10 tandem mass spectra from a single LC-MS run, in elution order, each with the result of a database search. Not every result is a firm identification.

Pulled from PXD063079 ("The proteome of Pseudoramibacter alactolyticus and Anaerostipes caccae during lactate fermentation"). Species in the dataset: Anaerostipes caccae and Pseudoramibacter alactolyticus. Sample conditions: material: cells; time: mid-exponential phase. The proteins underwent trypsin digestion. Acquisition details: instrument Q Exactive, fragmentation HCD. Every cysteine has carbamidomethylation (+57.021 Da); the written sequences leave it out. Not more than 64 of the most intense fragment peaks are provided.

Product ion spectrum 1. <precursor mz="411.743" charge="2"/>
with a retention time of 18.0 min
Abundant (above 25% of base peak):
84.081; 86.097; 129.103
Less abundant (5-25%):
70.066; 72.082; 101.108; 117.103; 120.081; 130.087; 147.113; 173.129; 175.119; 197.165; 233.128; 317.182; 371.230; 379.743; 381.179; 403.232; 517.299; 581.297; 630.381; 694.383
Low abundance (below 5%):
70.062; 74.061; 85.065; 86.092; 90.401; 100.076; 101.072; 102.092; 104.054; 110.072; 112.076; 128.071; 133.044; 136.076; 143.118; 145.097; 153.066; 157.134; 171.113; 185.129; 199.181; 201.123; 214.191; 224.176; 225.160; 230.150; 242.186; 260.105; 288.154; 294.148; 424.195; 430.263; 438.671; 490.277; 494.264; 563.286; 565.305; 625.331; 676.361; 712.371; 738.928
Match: KISLSM[+15.9949]K
Confidence: very strong
Calculated mass: 821.4681 Da | Matched intensity: 71% | Bond coverage: 6 of 6 | Residues whose order the peaks leave open: none
Matched peaks:
* 147.11 = y1+
* 294.15 = y2+
* 381.18 = y3+
* 494.26 = y4+
* 581.30 = y5+
* 694.38 = y6+
* 242.19 = b2+
* 676.36 = b6+
* 129.10 = y1-H2O+
* 130.09 = y1-NH3+
* 230.15 = y2-CH4SO+
* 317.18 = y3-CH4SO+
* 430.26 = y4-CH4SO+
* 517.30 = y5-CH4SO+
* 563.29 = y5-H2O+
* 630.38 = y6-CH4SO+
* 224.18 = b2-H2O+
* 225.16 = b2-NH3+
* 101.11 = a1+
* 214.19 = a2+
* 379.74 = p-CH4SO++
* 403.23 = p-NH3++
* 288.15 = int. SLS
* 84.08 = imm(K-NH3)
* 86.10 = imm(L/I)
* 104.05 = imm(M)

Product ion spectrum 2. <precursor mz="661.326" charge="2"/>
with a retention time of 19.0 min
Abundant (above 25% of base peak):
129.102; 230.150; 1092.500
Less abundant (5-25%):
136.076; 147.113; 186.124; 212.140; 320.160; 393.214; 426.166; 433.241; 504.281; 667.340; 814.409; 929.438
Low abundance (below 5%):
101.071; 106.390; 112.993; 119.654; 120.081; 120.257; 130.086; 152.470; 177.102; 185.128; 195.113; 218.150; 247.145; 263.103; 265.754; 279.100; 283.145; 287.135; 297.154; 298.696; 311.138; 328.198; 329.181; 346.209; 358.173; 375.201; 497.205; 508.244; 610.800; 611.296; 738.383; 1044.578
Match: TKYDFYASQAK
Confidence: very strong
Calculated mass: 1320.6350 Da | Matched intensity: 89% | Bond coverage: 10 of 10 | Protein: Rubrerythrin (ANACAC_02855, B0MH93) | Taxon: Anaerostipes caccae | Residues whose order the peaks leave open: none
Matched peaks:
* 147.11 = y1+
* 218.15 = y2+
* 346.21 = y3+
* 433.24 = y4+
* 504.28 = y5+
* 667.34 = y6+
* 814.41 = y7+
* 929.44 = y8+
* 1092.50 = y9+
* 610.80 = y10++
* 230.15 = b2+
* 393.21 = b3+
* 508.24 = b4+
* 129.10 = y1-H2O+
* 130.09 = y1-NH3+
* 328.20 = y3-H2O+
* 329.18 = y3-NH3+
* 212.14 = b2-H2O+
* 375.20 = b3-H2O+
* 263.10 = int. DF
* 279.10 = int. YD
* 283.15 = int. FY-CO
* 287.14 = int. ASQ
* 311.14 = int. FY
* 358.17 = int. ASQA
* 426.17 = int. YDF
* 497.21 = int. DFYA
* 101.07 = imm(Q)
* 120.08 = imm(F)
* 136.08 = imm(Y)

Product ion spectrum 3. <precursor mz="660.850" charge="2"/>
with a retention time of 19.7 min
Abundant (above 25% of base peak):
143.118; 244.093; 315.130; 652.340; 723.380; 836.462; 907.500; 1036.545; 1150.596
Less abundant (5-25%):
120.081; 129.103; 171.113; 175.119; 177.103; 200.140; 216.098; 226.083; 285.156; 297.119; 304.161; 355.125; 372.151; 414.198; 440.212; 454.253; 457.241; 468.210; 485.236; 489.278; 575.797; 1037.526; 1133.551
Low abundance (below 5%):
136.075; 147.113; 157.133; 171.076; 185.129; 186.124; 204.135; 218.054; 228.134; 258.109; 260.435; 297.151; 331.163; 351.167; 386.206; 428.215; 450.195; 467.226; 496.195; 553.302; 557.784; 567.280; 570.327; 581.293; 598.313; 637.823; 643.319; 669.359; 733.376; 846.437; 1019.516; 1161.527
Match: GINEAIAYGKER
Confidence: very strong
Calculated mass: 1319.6834 Da | Matched intensity: 86% | Bond coverage: 9 of 11 | Protein: Acyl-CoA dehydrogenase, C-terminal domain protein (ANACAC_01346, B0MCQ4) | Taxon: Anaerostipes caccae | Residues whose order the peaks leave open: G1-I2, G9-K10
Matched peaks:
* 175.12 = y1+
* 304.16 = y2+
* 489.28 = y4+
* 652.34 = y5+
* 723.38 = y6+
* 836.46 = y7+
* 907.50 = y8+
* 454.25 = y8++
* 1036.55 = y9+
* 1150.60 = y10+
* 575.80 = y10++
* 171.11 = b2+
* 285.16 = b3+
* 414.20 = b4+
* 485.24 = b5+
* 669.36 = b7+
* 1019.52 = y9-NH3+
* 1133.55 = y10-NH3+
* 567.28 = y10-NH3++
* 467.23 = b5-H2O+
* 468.21 = b5-NH3+
* 581.29 = b6-NH3+
* 143.12 = a2+
* 386.21 = a4+
* 457.24 = a5+
* 157.13 = int. AI-CO
* 185.13 = int. AI
* 186.12 = int. GK
* 200.14 = int. IN-CO
* 216.10 = int. NE-CO
* 226.08 = int. NE-H2O
* 228.13 = int. IN
* 244.09 = int. NE
* 297.12 = int. NEA-H2O
* 315.13 = int. NEA
* 428.22 = int. INEA
* 136.08 = imm(Y)

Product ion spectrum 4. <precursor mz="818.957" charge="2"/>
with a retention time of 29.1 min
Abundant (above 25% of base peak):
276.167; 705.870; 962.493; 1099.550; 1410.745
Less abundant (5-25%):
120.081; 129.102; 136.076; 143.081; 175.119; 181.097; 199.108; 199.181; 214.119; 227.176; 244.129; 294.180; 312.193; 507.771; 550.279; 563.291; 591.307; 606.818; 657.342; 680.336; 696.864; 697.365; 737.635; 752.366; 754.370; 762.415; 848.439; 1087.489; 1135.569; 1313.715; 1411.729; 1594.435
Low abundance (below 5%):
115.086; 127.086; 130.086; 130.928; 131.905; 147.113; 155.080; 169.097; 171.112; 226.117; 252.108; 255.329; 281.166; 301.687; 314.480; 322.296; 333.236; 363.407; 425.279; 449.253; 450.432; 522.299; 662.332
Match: ILPTLHNGSIVTDTR
Confidence: very strong
Calculated mass: 1635.8944 Da | Matched intensity: 71% | Bond coverage: 10 of 14 | Protein: Butyryl-CoA:acetate CoA-transferase (ANACAC_01149, B0MC58) | Taxon: Anaerostipes caccae | Residues whose order the peaks leave open: G8-I10, V11-D13
Matched peaks:
* 175.12 = y1+
* 276.17 = y2+
* 591.31 = y5+
* 848.44 = y8+
* 962.49 = y9+
* 1099.55 = y10+
* 550.28 = y10++
* 606.82 = y11++
* 657.34 = y12++
* 1410.75 = y13+
* 705.87 = y13++
* 762.42 = y14++
* 227.18 = b2+
* 425.28 = b4+
* 696.86 = y13-H2O++
* 697.37 = y13-NH3++
* 199.18 = a2+
* 171.11 = int. PT-CO
* 181.10 = int. PT-H2O
* 199.11 = int. PT
* 252.11 = int. HN
* 294.18 = int. LPT-H2O
* 312.19 = int. LPT
* 449.25 = int. PTLH
* 563.29 = int. PTLHN

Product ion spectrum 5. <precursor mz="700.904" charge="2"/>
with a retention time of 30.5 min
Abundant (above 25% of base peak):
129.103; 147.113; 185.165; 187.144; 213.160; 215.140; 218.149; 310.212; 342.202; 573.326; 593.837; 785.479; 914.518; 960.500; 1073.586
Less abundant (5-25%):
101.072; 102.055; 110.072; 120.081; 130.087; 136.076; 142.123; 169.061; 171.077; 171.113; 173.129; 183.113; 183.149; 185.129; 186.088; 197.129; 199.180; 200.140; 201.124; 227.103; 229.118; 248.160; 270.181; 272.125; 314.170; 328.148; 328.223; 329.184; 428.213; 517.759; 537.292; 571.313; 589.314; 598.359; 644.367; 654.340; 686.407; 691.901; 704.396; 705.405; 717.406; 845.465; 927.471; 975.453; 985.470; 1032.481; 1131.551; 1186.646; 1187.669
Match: LTLLDQKLEEAK
Confidence: very strong
Calculated mass: 1399.7922 Da | Matched intensity: 47% | Bond coverage: 9 of 11 | Protein: Serine hydroxymethyltransferase (glyA, B0MCR5) | Taxon: Anaerostipes caccae | Residues whose order the peaks leave open: L8-E10
Matched peaks:
* 147.11 = y1+
* 218.15 = y2+
* 589.31 = y5+
* 717.41 = y6+
* 845.47 = y7+
* 960.50 = y8+
* 1073.59 = y9+
* 537.29 = y9++
* 1186.65 = y10+
* 593.84 = y10++
* 644.37 = y11++
* 215.14 = b2+
* 328.22 = b3+
* 129.10 = y1-H2O+
* 130.09 = y1-NH3+
* 200.14 = y2-H2O+
* 201.12 = y2-NH3+
* 329.18 = y3-H2O+
* 571.31 = y5-H2O+
* 197.13 = b2-H2O+
* 310.21 = b3-H2O+
* 187.14 = a2+
* 691.90 = p-H2O++
* 342.20 = int. LLD
* 101.07 = imm(Q)
* 102.06 = imm(E)

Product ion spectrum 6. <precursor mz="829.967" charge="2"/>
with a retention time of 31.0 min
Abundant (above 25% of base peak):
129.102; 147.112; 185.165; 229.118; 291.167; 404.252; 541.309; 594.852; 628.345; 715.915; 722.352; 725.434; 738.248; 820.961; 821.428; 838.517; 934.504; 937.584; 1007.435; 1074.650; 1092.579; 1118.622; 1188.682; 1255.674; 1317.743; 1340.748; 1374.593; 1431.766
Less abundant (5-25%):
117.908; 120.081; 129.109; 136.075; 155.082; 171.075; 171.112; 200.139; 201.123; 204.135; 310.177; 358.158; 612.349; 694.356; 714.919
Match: VEIEGGHVILAHISGK
Confidence: very strong
Calculated mass: 1657.9152 Da | Matched intensity: 75% | Bond coverage: 13 of 15 | Protein: Translation initiation factor IF-1 (infA, B0MGW0) | Taxon: Anaerostipes caccae | Residues whose order the peaks leave open: V1-E2
Matched peaks:
* 147.11 = y1+
* 204.14 = y2+
* 291.17 = y3+
* 404.25 = y4+
* 541.31 = y5+
* 612.35 = y6+
* 725.43 = y7+
* 838.52 = y8+
* 937.58 = y9+
* 1074.65 = y10+
* 1188.68 = y12+
* 594.85 = y12++
* 1317.74 = y13+
* 715.92 = y14++
* 229.12 = b2+
* 722.35 = b7+
* 821.43 = b8+
* 934.50 = b9+
* 1118.62 = b11+
* 1255.67 = b12+
* 628.35 = b12++
* 129.10 = y1-H2O+
* 201.12 = a2+
* 694.36 = a7+
* 820.96 = p-H2O++

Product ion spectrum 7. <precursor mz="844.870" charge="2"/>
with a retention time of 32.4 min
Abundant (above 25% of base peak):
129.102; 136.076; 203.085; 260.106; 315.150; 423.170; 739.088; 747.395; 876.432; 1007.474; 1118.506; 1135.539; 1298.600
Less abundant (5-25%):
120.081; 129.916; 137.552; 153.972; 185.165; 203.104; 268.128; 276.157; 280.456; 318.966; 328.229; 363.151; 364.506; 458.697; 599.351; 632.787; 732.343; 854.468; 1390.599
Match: MAGMYQMETEQLEK
Confidence: very strong
Calculated mass: 1687.7256 Da | Matched intensity: 59% | Bond coverage: 8 of 13 | Protein: Trigger factor (tig, B0MBM3) | Taxon: Anaerostipes caccae | Residues whose order the peaks leave open: M1-A2, T9-L12, E13-K14
Matched peaks:
* 276.16 = y2+
* 747.40 = y6+
* 876.43 = y7+
* 1007.47 = y8+
* 1135.54 = y9+
* 1298.60 = y10+
* 203.09 = b2+
* 260.11 = b3+
* 129.10 = y1-H2O+
* 1118.51 = y9-NH3+
* 423.17 = int. MYQ
* 136.08 = imm(Y)

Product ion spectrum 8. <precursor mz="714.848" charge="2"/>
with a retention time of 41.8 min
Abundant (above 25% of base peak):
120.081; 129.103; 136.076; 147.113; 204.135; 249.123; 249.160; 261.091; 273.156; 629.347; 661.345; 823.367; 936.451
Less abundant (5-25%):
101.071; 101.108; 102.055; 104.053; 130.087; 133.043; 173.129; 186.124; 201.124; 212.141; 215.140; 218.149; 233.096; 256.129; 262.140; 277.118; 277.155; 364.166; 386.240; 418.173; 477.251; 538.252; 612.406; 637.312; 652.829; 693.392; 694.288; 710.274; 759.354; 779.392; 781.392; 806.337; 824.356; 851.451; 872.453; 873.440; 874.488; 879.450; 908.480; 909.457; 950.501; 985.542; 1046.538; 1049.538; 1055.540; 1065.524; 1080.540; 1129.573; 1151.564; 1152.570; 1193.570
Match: FESDVTIVFEDK
Confidence: very strong
Calculated mass: 1427.6820 Da | Matched intensity: 31% | Bond coverage: 7 of 11 | Protein: Phosphocarrier, HPr family (ANACAC_03720, B0MJA8) | Taxon: Anaerostipes caccae | Residues whose order the peaks leave open: F1-E2, S3-D4, T6-I7, F9-E10
Matched peaks:
* 147.11 = y1+
* 262.14 = y2+
* 538.25 = y4+
* 637.31 = y5+
* 851.45 = y7+
* 950.50 = y8+
* 1152.57 = y10+
* 277.12 = b2+
* 129.10 = y1-H2O+
* 130.09 = y1-NH3+
* 873.44 = b8-H2O+
* 249.12 = a2+
* 101.11 = imm(K)
* 102.06 = imm(E)
* 120.08 = imm(F)

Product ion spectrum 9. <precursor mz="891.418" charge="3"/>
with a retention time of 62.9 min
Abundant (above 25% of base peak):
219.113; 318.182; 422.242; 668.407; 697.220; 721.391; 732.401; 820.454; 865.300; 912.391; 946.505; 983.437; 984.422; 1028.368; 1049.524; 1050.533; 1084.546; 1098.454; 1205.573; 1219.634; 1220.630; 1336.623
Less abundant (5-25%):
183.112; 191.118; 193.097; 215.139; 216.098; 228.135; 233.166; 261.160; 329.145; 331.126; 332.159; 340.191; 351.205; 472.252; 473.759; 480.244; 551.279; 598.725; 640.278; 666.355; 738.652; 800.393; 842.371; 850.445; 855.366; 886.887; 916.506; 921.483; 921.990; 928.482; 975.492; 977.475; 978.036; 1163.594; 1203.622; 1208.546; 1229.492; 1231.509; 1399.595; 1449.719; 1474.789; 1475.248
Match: GYNPVNQMVGYIMSGDPTYITSHK
Confidence: weak
Matched peaks:
* 472.25 = y4+
* 946.51 = y8+
* 473.76 = y8++
* 1205.57 = y11+
* 1449.72 = y13+
* 1336.62 = b12+
* 928.48 = y8-H2O+
* 193.10 = a2+
Probable second peptide in the scan: FAVIGTNFITDNFMDAGSQCEGFK (3+), giving b2+ 219.11, b3+ 318.18, y3+ 351.21, y4+ 480.24, y5+ 640.28, b8+ 850.45, y7+ 855.37, y8+ 912.39, y10+ 1098.45, y11+ 1229.49

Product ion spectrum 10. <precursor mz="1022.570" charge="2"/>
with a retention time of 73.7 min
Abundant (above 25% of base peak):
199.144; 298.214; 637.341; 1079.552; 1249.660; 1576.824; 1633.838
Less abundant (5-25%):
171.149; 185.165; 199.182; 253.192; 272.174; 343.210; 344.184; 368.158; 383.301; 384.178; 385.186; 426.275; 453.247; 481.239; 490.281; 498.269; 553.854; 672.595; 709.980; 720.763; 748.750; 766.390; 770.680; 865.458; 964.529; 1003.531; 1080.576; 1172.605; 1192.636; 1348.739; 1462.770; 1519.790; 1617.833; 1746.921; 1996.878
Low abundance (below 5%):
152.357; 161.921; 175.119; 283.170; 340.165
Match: VVVIGGGNVGLDVVEFFAPR
Confidence: very strong
Calculated mass: 2043.1153 Da | Matched intensity: 76% | Bond coverage: 18 of 19 | Protein: Pyridine nucleotide-disulfide oxidoreductase (ANACAC_01731, B0MDT8) | Taxon: Anaerostipes caccae | Residues whose order the peaks leave open: none
Matched peaks:
* 175.12 = y1+
* 272.17 = y2+
* 343.21 = y3+
* 490.28 = y4+
* 637.34 = y5+
* 766.39 = y6+
* 865.46 = y7+
* 964.53 = y8+
* 1079.55 = y9+
* 1192.64 = y10+
* 1249.66 = y11+
* 1348.74 = y12+
* 1462.77 = y13+
* 1519.79 = y14+
* 1576.82 = y15+
* 1633.84 = y16+
* 1746.92 = y17+
* 199.14 = b2+
* 298.21 = b3+
* 171.15 = a2+